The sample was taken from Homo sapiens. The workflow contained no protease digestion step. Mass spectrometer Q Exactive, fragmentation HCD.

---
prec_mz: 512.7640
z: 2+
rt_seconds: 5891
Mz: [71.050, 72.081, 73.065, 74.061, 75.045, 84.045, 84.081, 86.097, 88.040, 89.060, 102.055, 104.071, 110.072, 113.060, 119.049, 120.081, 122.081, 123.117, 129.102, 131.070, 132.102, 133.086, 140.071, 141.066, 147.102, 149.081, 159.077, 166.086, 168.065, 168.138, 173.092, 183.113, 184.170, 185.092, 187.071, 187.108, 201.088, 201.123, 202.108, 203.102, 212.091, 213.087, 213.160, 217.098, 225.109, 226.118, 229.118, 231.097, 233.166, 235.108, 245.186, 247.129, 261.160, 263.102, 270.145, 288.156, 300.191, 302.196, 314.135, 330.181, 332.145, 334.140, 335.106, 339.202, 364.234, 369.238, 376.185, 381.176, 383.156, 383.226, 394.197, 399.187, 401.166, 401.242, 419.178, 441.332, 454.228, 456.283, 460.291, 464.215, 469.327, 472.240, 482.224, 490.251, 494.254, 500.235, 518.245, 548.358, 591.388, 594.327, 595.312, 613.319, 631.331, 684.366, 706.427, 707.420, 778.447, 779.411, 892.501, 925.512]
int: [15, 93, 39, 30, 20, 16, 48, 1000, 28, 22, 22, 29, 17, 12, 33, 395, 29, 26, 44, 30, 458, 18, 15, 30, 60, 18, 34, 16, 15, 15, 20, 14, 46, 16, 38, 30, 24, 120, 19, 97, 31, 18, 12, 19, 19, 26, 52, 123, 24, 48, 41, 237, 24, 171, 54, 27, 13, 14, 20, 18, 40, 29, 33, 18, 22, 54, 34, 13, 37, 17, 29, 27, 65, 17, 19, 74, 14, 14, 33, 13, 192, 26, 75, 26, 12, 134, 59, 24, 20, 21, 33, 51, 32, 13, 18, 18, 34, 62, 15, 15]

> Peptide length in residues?
9 residues in total.

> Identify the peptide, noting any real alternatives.
TETSVIFDI, 99%

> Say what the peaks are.
132.102 y1; 247.129 y2; 394.197 y3; 231.097 b2; 332.145 b3; 419.178 b4; 518.245 b5; 631.331 b6; 229.118 y2-H2O; 376.185 y3-H2O; 213.087 b2-H2O; 314.135 b3-H2O; 401.166 b4-H2O; 500.235 b5-H2O; 613.319 b6-H2O; 74.061 a1; 203.102 a2; 490.251 a5; 187.108 int. SV; 213.160 int. VI; 233.166 int. IF-CO; 235.108 int. FD-CO; 261.160 int. IF; 263.102 int. FD; 270.145 int. TSV-H2O; 288.156 int. TSV; 300.191 int. SVI; 401.242 int. TSVI; 72.081 imm. V; 84.045 imm. E-H2O; 86.097 imm. L/I; 88.040 imm. D; 102.055 imm. E; 120.081 imm. F

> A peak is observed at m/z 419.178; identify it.
The signal at m/z 419.178 corresponds to b4, namely the first 4 residues (TETS), charge 1+.

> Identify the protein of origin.
Regulator of MON1-CCZ1 complex (RMC1, Q96DM3), residues 282 to 290.